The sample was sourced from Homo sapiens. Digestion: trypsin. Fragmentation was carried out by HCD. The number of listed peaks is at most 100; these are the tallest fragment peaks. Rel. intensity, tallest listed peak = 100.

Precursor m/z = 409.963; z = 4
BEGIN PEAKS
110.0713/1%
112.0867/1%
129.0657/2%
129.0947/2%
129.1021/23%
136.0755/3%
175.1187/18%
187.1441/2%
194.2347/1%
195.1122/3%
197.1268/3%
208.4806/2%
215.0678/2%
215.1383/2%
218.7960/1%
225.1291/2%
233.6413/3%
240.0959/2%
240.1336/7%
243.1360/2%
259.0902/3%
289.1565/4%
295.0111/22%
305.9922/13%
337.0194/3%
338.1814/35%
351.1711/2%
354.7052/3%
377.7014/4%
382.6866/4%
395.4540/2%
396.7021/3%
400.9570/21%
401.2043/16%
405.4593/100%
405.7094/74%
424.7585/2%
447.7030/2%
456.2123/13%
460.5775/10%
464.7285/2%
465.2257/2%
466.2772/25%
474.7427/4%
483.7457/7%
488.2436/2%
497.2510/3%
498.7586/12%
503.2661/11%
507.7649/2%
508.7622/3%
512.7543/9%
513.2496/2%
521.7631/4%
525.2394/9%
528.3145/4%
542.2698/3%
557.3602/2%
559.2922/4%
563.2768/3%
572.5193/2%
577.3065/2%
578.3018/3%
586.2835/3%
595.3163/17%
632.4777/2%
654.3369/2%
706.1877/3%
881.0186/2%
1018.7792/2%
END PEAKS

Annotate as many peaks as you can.
- y1, 175.1187
- y2, 338.1814
- y3, 466.2772
- y3²⁺, 233.6413
- y4, 595.3163
- y5²⁺, 354.7052
- y7²⁺, 483.7457
- y10³⁺, 460.5775
- y11³⁺, 503.2661
- y11⁴⁺, 377.7014
- b7²⁺, 465.2257
- b8²⁺, 521.7631
- b9²⁺, 586.2835
- b11³⁺, 488.2436
- y3-NH3²⁺, 225.1291
- y4-H2O, 577.3065
- y4-H2O²⁺, 289.1565
- y7-H2O²⁺, 474.7427
- b2-H2O, 240.0959
- b4-H2O, 525.2394
- b7-H2O²⁺, 456.2123
- b8-H2O²⁺, 512.7543
- b8-NH3²⁺, 513.2496
- parent-H2O⁴⁺, 405.4593
- parent-NH3⁴⁺, 405.7094
- EI-CO internal, 215.1383
- EI internal, 243.1360
- EE internal, 259.0902
- R-NH3 immonium, 112.0867
- Y immonium, 136.0755

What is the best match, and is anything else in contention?
EQREKEEIEKYR (99%)